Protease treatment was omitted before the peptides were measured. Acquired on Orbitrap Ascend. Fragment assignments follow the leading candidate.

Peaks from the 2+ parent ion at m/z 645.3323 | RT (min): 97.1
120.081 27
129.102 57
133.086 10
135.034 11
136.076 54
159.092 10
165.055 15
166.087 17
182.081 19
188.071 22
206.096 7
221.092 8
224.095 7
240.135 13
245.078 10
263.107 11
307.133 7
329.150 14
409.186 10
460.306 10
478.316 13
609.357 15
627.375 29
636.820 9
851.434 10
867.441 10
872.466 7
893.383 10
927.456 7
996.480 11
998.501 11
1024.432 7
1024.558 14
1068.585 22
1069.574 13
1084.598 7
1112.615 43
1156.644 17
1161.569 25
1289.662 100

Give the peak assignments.
F immonium	120.08
Y immonium	136.08
W immonium	159.09
y1	166.09
precursor-NH3²⁺	636.82
y6	851.43
b6	867.44
b7	996.48
y7	998.50
y8	1161.57
precursor	1289.66

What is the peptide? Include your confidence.
- KYFLWEEKF: 0.99

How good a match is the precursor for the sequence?
Error +0.6 ppm vs. calculated m/z 645.3319.

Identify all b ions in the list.
b6 and b7.

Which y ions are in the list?
y1, y6, y7 and y8.